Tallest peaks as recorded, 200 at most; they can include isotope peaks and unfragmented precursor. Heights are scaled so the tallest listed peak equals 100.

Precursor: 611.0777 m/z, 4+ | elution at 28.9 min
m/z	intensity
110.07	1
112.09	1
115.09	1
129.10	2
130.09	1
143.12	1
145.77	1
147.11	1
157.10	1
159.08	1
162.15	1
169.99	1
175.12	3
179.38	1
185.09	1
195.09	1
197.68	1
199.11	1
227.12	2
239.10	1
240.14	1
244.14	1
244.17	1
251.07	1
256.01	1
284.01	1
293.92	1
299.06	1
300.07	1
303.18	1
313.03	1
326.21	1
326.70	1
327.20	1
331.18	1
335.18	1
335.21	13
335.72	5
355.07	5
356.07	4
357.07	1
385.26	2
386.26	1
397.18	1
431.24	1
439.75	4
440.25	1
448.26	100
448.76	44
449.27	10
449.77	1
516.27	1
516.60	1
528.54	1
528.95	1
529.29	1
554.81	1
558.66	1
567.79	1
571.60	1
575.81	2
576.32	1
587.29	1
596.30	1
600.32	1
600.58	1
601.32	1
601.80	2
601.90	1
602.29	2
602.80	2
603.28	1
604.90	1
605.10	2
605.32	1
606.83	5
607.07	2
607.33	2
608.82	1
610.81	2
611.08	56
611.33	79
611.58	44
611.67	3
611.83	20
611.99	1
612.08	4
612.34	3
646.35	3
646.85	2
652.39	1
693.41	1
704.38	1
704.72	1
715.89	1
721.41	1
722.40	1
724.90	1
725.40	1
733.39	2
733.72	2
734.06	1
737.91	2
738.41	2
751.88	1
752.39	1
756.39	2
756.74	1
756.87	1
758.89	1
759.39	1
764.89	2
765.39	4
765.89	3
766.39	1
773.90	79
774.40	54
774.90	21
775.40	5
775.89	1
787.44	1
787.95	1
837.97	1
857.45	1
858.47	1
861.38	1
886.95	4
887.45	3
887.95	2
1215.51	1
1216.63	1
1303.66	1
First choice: SRSPITTNHRPSPDPEQRPLR
Confidence: probable, 90%
Modifications: none
Elemental formula: C102H169N37O33
Precursor error: +5.5 ppm
Bonds covered: 8 of 20
Observed mass: 2440.282 Da
Order taken from the database: S1-R2, P4-N8, H9-R10, P11-D14, P15-E16, Q17-R18, P19-L20
Matched peaks: 110.07: immonium H, 112.09: immonium R-NH3, 157.10: int(SP-CO), 175.12: y(1), 185.09: int(SP), 227.12: b(2)-NH3, 244.14: b(2), 303.18: a(3), 326.70: y(5)-NH3++, 327.20: y(5)-NH3++ isotope, 331.18: b(3), 335.21: y(5)++, 335.72: y(5)++ isotope, 385.26: y(3), 386.26: y(3) isotope, 397.18: int(PSPD), 439.75: y(7)-NH3++, 440.25: y(7)-NH3++ isotope, 448.26: y(7)++, 448.76: y(7)++ isotope, 449.27: y(7)++ 2nd isotope, 449.77: y(7)++ 3rd isotope, 516.27: b(14)+++, 516.60: b(14)+++ isotope, 528.54: y(18)++++, 528.95: y(13)+++, 529.29: y(13)+++ isotope, 575.81: b(10)++, 576.32: b(10)++ isotope, 606.83: precursor-NH3++++, 611.08: precursor++++, 611.33: precursor++++ isotope, 611.58: precursor++++ 2nd isotope, 611.83: precursor++++ 3rd isotope, 646.35: y(11)++, 646.85: y(11)++ isotope, 652.39: y(5)-NH3, 704.38: y(18)+++, 704.72: y(18)+++ isotope, 715.89: y(12)-NH3++, 733.39: y(19)+++, 733.72: y(19)+++ isotope, 734.06: y(19)+++ 2nd isotope, 756.39: b(20)+++, 764.89: b(14)-H2O++, 765.39: b(14)-NH3++, 765.89: b(14)-NH3++ isotope, 766.39: b(14)-NH3++ 2nd isotope, 773.90: b(14)++, 774.40: b(14)++ isotope, 774.90: b(14)++ 2nd isotope, 775.40: b(14)++ 3rd isotope, 857.45: b(8), 886.95: b(16)++, 887.45: b(16)++ isotope, 887.95: b(16)++ 2nd isotope

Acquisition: This sample is of Homo sapiens origin. Digestion protease: trypsin. Fragmentation was carried out by HCD.